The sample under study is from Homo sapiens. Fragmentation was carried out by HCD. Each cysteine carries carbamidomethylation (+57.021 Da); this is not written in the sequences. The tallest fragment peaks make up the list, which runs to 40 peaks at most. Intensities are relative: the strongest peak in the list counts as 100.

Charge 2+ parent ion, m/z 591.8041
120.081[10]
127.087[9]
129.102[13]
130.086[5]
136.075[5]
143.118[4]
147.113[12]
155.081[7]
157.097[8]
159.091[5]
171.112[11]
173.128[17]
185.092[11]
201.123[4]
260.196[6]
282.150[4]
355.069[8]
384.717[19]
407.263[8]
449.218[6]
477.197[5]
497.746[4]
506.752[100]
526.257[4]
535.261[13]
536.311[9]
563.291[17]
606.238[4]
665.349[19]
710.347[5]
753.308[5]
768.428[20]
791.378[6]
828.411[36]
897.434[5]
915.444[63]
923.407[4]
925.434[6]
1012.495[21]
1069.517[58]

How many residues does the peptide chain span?
Peptide length = 10 residues.

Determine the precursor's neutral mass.
1181.594 Da. Working: subtract the proton mass 1.00728 from the m/z, then multiply by 2.

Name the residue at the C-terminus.
That is lysine (K).

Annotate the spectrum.
147.113 → y1+ +K
260.196 → y2+ +L
407.263 → y3+ +F
536.311 → y4+ +E
665.349 → y5+ +E
828.411 → y6+ +Y
915.444 → y7+ +S
1012.495 → y8+ +P
506.752 → y8++
1069.517 → y9+ +G
535.261 → y9++
171.112 → b2+ +IG
923.407 → b8+
129.102 → y1-H2O+
130.086 → y1-NH3+
897.434 → y7-H2O+
449.218 → y7-H2O++
497.746 → y8-H2O++
526.257 → y9-H2O++
143.118 → a2+
127.087 → internal GP-CO
155.081 → internal GP
157.097 → internal PS-CO
185.092 → internal PS
477.197 → internal PSYE
606.238 → internal PSYEE
753.308 → internal PSYEEF
120.081 → immonium F
136.075 → immonium Y

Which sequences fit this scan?
IGPSYEEFLK (prob. 0.99)

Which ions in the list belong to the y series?
y1, y2, y3, y4, y5, y6, y7, y8 and y9.

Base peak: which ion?
That's y8++ at m/z 506.752, in other words the last 8 residues (PSYEEFLK), charge 2+.

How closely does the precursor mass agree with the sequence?
Calculation gives m/z 591.8057, hence an error of -2.7 ppm.